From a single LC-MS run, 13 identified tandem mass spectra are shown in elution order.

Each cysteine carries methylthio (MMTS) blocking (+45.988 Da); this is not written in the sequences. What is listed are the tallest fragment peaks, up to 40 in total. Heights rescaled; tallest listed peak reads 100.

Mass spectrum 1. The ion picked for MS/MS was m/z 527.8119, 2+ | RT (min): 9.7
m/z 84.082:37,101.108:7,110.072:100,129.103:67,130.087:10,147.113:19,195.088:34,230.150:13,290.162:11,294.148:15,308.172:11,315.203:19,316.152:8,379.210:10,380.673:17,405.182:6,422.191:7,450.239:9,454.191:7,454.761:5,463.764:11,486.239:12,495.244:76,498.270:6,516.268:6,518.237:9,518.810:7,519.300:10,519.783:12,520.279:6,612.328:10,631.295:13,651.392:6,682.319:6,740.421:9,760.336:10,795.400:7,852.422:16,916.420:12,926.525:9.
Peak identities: 147.113 y1; 315.203 y3; 651.392 y6; 926.525 y8; 463.764 y8 2+; 612.328 b5; 740.421 b6; 454.761 b8 2+; 129.103 y1-H2O; 130.087 y1-NH3; 101.108 a1; 518.810 precursor-H2O 2+; 519.300 precursor-NH3 2+; 84.082 Imm-K-NH3; 110.072 Imm-H
Best hit: KFQAHKPAK (prob. 0.99)
Mods: none
Explained intensity: 49%
Protein match: Leydig cell tumor 10 kDa protein homolog (C19orf53, Q9UNZ5)
Stretches of unproven order: F2-Q3, A4-H5, P7-A8
Likely also present: HGLAHDEM(+15.99)K, charge 2, m/z 527.24; its peaks: 195.088 b2; 294.148 y2; 308.172 b3; 379.210 b4; 516.268 b5; 631.295 b6; 760.336 b7; 916.420 y8

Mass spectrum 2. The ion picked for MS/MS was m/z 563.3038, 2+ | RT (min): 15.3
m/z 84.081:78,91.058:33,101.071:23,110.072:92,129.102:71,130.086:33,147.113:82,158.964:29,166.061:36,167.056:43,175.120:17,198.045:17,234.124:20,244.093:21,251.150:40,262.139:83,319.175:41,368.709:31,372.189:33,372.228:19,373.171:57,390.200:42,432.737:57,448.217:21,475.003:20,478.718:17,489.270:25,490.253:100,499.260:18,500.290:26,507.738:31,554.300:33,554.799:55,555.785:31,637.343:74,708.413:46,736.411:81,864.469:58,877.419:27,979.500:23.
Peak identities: 147.113 y1; 262.139 y2; 390.200 y3; 489.270 y4; 637.343 b5; 319.175 b5 2+; 736.411 b6; 368.709 b6 2+; 864.469 b7; 432.737 b7 2+; 979.500 b8; 490.253 b8 2+; 129.102 y1-H2O; 130.086 y1-NH3; 372.189 y3-H2O; 373.171 y3-NH3; 708.413 a6; 554.300 precursor-H2O 2+; 244.093 int(QD); 84.081 Imm-K-NH3; 101.071 Imm-Q; 110.072 Imm-H
Best hit: RLTEHVQDK (prob. 0.99)
Mods: none
Explained intensity: 70%
Protein match: Glycerol-3-phosphate acyltransferase 4 (GPAT4, Q86UL3)
Stretches of unproven order: R1-H5

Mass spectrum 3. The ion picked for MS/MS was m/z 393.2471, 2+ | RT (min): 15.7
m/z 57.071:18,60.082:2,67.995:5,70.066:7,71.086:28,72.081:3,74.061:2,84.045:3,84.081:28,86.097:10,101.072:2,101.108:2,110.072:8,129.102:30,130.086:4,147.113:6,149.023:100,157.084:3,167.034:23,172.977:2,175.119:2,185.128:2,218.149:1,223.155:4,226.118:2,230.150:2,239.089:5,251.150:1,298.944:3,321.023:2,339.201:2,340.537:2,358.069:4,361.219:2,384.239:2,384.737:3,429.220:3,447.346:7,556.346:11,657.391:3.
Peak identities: 147.113 y1; 218.149 y2; 556.346 y5; 657.391 y6; 230.150 b2; 129.102 y1-H2O; 130.086 y1-NH3; 101.108 a1; 384.239 precursor-H2O 2+; 384.737 precursor-NH3 2+; 70.066 Imm-P; 74.061 Imm-T; 84.045 Imm-Q-NH3; 84.081 Imm-K-NH3; 86.097 Imm-L/I; 101.072 Imm-Q
Best hit: KTPQLAK (prob. 0.95)
Mods: none
Explained intensity: 33%
Protein match: HAUS augmin-like complex subunit 8 (HAUS8, Q9BT25)
Stretches of unproven order: P3-L5

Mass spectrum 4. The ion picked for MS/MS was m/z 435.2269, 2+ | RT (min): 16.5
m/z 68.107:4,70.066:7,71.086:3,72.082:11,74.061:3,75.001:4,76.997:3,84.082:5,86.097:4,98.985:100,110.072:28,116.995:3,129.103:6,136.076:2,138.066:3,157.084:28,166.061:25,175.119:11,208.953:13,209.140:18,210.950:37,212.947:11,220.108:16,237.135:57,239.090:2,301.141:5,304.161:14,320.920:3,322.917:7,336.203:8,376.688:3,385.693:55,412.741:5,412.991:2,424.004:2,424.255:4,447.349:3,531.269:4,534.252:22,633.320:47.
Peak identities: 175.119 y1; 304.161 y2; 534.252 y4; 633.320 y5; 385.693 y6 2+; 237.135 b2; 336.203 b3; 376.688 y6-H2O 2+; 209.140 a2; 72.082 Imm-V; 74.061 Imm-T; 110.072 Imm-H
Best hit: VHVTEER (prob. 0.98)
Mods: none
Explained intensity: 47%
Stretches of unproven order: T4-E5

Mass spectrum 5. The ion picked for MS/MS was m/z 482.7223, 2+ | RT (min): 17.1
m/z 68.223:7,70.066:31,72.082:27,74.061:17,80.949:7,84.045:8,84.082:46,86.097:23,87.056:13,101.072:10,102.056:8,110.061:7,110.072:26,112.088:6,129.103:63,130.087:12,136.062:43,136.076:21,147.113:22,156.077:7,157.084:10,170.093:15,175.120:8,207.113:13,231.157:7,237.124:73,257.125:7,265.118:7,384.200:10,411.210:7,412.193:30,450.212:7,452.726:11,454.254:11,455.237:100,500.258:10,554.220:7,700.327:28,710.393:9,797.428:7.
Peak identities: 147.113 y1; 700.327 y6; 265.118 b2; 129.103 y1-H2O; 130.087 y1-NH3; 74.061 a1; 237.124 a2; 72.082 Imm-V; 84.082 Imm-K-NH3; 110.072 Imm-H; 136.076 Imm-Y
Best hit: TYSDDHVK (prob. 0.90)
Mods: none
Explained intensity: 44%
Protein match: Exportin-T (XPOT, O43592)
Stretches of unproven order: T1-Y2, S3-V7

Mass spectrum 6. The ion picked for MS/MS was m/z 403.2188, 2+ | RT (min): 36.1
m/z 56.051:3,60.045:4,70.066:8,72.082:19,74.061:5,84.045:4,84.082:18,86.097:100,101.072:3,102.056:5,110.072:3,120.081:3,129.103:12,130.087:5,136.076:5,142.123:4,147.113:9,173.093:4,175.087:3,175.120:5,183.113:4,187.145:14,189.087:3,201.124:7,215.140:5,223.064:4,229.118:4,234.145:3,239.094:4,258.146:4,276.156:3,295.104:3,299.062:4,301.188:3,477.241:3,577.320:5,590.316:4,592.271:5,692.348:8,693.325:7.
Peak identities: 147.113 y1; 276.156 y2; 577.320 y5; 692.348 y6; 229.118 b2; 129.103 y1-H2O; 130.087 y1-NH3; 258.146 y2-H2O; 201.124 a2; 187.145 int(TL-CO); 189.087 int(ST); 215.140 int(TL); 60.045 Imm-S; 74.061 Imm-T; 84.045 Imm-E-H2O; 84.082 Imm-K-NH3; 86.097 Imm-L/I; 102.056 Imm-E
Best hit: LDSTLEK (prob. 0.95)
Mods: none
Explained intensity: 68%
Protein match: Mitochondrial inner membrane m-AAA protease component AFG3L2 (AFG3L2, Q9Y4W6)
Stretches of unproven order: S3-L5

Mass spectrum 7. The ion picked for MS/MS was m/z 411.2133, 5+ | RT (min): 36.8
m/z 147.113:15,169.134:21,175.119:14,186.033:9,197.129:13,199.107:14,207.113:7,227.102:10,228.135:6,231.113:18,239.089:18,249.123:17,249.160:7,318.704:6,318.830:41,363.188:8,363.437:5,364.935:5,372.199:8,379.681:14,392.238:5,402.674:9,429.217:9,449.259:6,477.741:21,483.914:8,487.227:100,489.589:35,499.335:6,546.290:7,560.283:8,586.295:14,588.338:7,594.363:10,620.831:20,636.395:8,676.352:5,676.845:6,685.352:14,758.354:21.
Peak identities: 147.113 y1; 499.335 y4; 636.395 y5; 318.704 y5 2+; 392.238 y6 2+; 449.259 y7 2+; 620.831 y10 2+; 685.352 y11 2+; 489.589 y12 3+; 372.199 b3; 487.227 b4; 586.295 b5; 676.352 y11-H2O 2+; 676.845 y11-NH3 2+; 169.134 int(VP-CO); 197.129 int(VP); 199.107 int(PE-CO); 227.102 int(PE)
Best hit: RNTDVPESQQNFHRPVK (prob. 0.99)
Mods: none
Explained intensity: 53%
Protein match: PHD finger protein 3 (PHF3, Q92576)
Stretches of unproven order: R1-T3, S8-Q10, R14-V16

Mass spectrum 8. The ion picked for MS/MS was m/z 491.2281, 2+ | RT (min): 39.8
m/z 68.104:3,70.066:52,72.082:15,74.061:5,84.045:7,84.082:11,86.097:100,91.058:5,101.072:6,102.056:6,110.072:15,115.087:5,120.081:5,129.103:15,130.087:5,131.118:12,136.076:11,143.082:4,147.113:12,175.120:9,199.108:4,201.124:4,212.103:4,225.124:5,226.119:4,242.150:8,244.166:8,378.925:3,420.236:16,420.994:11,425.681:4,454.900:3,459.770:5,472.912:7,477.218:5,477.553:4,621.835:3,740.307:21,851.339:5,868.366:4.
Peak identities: 147.113 y1; 740.307 y7; 868.366 y8; 242.150 b2; 129.103 y1-H2O; 130.087 y1-NH3; 851.339 y8-NH3; 425.681 y8-H2O 2+; 225.124 b2-NH3; 72.082 Imm-V; 84.045 Imm-Q-NH3; 84.082 Imm-K-NH3; 86.097 Imm-L/I; 101.072 Imm-Q
Best hit: IQSCNSGVK (prob. 0.90)
Mods: only the fixed ones
Explained intensity: 50%
Protein match: PHD finger protein 3 (PHF3, Q92576)
Stretches of unproven order: S3-V8

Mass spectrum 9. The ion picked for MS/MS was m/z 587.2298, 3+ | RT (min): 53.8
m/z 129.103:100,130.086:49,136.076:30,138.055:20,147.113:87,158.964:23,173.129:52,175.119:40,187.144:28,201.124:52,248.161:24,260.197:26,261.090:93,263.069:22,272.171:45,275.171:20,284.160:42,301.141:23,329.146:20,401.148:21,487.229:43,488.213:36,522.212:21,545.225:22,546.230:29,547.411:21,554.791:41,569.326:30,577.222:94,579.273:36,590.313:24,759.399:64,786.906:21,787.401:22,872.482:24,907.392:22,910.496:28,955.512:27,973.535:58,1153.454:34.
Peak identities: 147.113 y1; 248.161 y2; 907.392 y8; 1153.454 y10; 577.222 y10 2+; 261.090 b2; 129.103 y1-H2O; 130.086 y1-NH3; 545.225 y10-CH4SO 2+; 401.148 b4-H2O
Best hit: (+42.01)-AM(+15.99)TGSTPCSSM(+15.99)SNHTK (prob. 0.90)
Mods: acetylation on the N-terminus, oxidation on M2 and oxidation on M11
Explained intensity: 36%
Protein match: Serine/threonine-protein kinase 38 (STK38, Q15208)
Stretches of unproven order: A1-M2, T3-T6, P7-C8, S9-H14

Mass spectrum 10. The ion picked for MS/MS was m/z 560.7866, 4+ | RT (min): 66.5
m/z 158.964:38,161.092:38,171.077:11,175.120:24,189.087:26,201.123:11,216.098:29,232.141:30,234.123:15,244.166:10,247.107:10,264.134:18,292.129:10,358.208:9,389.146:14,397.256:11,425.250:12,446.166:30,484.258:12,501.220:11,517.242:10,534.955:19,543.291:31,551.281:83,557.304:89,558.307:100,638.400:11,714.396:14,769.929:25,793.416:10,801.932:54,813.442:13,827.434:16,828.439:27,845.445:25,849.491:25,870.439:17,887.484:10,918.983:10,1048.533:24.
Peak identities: 397.256 y3; 638.400 y5; 849.491 y7; 425.250 y7 2+; 801.932 y13 2+; 534.955 y13 3+; 845.445 y14 2+; 918.983 y15 2+; 189.087 b2; 769.929 y13-CH4SO 2+; 793.416 y13-NH3 2+; 813.442 y14-CH4SO 2+; 171.077 b2-H2O; 161.092 a2
Best hit: TSTNFSPM(+15.99)RPQQPNLQHLK (prob. 0.90)
Mods: oxidation on M8
Explained intensity: 29%
Protein match: PHD finger protein 3 (PHF3, Q92576)
Stretches of unproven order: T1-S2, T3-N4, P7-Q12, P13-N14, L15-Q16, H17-K19

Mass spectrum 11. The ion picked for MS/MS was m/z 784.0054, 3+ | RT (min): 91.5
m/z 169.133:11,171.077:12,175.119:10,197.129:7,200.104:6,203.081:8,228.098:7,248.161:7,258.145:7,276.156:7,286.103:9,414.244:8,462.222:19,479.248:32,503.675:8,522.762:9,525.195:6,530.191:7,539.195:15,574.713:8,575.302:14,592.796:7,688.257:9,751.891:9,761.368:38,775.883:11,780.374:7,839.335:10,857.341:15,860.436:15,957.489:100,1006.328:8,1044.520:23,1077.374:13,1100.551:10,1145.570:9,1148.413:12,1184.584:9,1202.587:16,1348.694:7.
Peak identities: 276.156 y2; 462.222 y4; 575.302 y5; 761.368 y7; 860.436 y8; 957.489 y9; 479.248 y9 2+; 1044.520 y10; 522.762 y10 2+; 1145.570 y11; 1202.587 y12; 857.341 b7; 1006.328 b8; 503.675 b8 2+; 1077.374 b9; 539.195 b9 2+; 1148.413 b10; 574.713 b10 2+; 258.145 y2-H2O; 1184.584 y12-H2O; 592.796 y12-H2O 2+; 839.335 b7-H2O; 530.191 b9-H2O 2+; 688.257 b13-H2O 2+; 169.133 int(PV-CO); 197.129 int(PV); 200.104 int(AAG)
Best hit: EM(+15.99)EHNTVCAAGTSPVGEIGEEK (prob. 0.99)
Mods: oxidation on M2
Explained intensity: 80%
Protein match: Protein SON (SON, P18583)
Stretches of unproven order: E1-V7, G16-E17, G19-E20, E21-K22

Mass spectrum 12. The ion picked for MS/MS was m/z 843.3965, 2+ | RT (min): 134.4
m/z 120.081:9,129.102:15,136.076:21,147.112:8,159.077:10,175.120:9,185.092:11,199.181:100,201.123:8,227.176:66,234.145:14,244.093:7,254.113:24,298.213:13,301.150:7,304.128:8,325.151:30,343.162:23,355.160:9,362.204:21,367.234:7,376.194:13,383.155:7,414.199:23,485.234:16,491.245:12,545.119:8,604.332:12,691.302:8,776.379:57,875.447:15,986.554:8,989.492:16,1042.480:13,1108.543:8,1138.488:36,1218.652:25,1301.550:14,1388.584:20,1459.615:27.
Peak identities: 147.112 y1; 234.145 y2; 362.204 y4; 491.245 y5; 604.332 y6; 776.379 y8; 875.447 y9; 989.492 y10; 1138.488 y11; 1301.550 y12; 1388.584 y13; 1459.615 y14; 227.176 b2; 298.213 b3; 129.102 y1-H2O; 367.234 b4-H2O; 199.181 a2; 159.077 int(AS); 136.076 Imm-Y
Best hit: LIASYCNVGDIEGASK (prob. 0.99)
Mods: only the fixed ones
Explained intensity: 64%
Protein match: Leucine-rich PPR motif-containing protein, mitochondrial (LRPPRC, P42704)
Stretches of unproven order: G9-D10, G13-A14

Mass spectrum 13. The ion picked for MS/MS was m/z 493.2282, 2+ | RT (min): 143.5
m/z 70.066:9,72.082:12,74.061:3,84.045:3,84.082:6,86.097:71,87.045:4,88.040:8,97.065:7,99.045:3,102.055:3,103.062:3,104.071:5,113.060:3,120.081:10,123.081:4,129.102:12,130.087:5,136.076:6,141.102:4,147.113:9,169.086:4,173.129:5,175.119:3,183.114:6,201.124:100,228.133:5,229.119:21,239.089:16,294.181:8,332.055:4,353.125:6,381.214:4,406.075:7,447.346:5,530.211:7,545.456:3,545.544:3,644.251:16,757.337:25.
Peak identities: 147.113 y1; 294.181 y2; 381.214 y3; 530.211 y4; 644.251 y5; 757.337 y6; 229.119 b2; 129.102 y1-H2O; 130.087 y1-NH3; 88.040 a1; 201.124 a2; 228.133 int(LN); 84.082 Imm-K-NH3; 86.097 Imm-L/I; 120.081 Imm-F
Best hit: DLLNCSFK (prob. 0.99)
Mods: only the fixed ones
Explained intensity: 70%
Protein match: Nicotinamide phosphoribosyltransferase (NAMPT, P43490)
Stretches of unproven order: D1-L2

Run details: The sample comes from Homo sapiens. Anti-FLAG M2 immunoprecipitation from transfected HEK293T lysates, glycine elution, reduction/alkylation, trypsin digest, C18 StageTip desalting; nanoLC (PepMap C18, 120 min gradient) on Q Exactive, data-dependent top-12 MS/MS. Recorded for this sample: strain: HEK293T; material: cells (anti-FLAG immunoprecipitate); time: 48 h after transfection. The enzyme used for digestion was trypsin. Acquisition: HCD on Q Exactive.